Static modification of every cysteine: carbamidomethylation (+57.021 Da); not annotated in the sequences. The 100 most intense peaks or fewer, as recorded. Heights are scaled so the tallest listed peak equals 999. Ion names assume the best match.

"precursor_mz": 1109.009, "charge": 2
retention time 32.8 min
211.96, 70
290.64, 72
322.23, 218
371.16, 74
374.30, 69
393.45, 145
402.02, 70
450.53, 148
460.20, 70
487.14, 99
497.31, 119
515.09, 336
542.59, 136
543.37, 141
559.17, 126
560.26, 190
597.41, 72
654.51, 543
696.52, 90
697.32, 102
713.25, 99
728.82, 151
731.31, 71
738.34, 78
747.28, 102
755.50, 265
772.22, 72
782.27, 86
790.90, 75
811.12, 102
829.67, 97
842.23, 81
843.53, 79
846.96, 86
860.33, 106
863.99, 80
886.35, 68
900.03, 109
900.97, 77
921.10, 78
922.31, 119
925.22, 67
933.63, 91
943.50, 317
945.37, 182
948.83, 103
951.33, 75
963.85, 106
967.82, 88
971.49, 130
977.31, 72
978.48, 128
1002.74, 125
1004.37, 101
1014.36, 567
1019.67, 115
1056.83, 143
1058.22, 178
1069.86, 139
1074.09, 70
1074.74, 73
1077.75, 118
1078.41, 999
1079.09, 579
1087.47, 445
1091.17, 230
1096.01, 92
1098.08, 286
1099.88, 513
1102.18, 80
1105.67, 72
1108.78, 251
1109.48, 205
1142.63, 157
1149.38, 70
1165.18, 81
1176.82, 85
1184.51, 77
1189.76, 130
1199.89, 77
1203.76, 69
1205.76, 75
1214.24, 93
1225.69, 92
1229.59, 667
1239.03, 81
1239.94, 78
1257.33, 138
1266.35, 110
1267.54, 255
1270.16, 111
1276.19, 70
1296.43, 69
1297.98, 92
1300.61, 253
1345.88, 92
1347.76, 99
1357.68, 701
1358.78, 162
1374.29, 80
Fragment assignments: 322.23 [y_2]; 374.30 [b_4]; 560.26 [b_5]; 597.41 [y_5]; 654.51 [y_6]; 731.31 [b_6]; 738.34 [y_7-NH3]; 755.50 [y_7]; 829.67 [y_16++]; 843.53 [b_7-NH3]; 860.33 [b_7]; 886.35 [y_8]; 943.50 [y_9]; 971.49 [b_9-NH3]; 1014.36 [y_10]; 1099.88 [p-H2O++]; 1142.63 [y_11]; 1203.76 [b_11]; 1229.59 [y_12]; 1300.61 [y_13]; 1357.68 [y_14]; 1358.78 [y_14 isotope]
Proposed peptides: {"QTSGWK[Carbamyl]EGASQAGMTGFGAFR": "probable, 90%"}
Theoretical neutral mass: 2216.0069 Da
Share of listed intensity explained: 34%
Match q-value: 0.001
Source protein: Calponin-like protein OV9M (clik-1, Q23050)
Residues: 287-307
Observed mass: 2216.003 Da
Order taken from the database: Q1-G4, F17-A19, F20-R21

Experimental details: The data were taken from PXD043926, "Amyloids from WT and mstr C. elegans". Species: Caenorhabditis elegans. The study profiles the amyloid proteome of Caenorhabditis elegans, comparing wild-type (N2) worms with an mstr strain. Amyloids were enriched from young adult worms and analysed by bottom-up proteomics. Recorded for this sample: strain: N2; genotype: wild type; material: whole worms; time: young adult; extract: amyloid enrichment (water-recovered, NaCl-precipitated insoluble fraction). Proteins were subjected to digestion with trypsin. Instrument used: Orbitrap Fusion Lumos. Fragmentation used: HCD. Expect fragment mass errors of up to 0.5 m/z.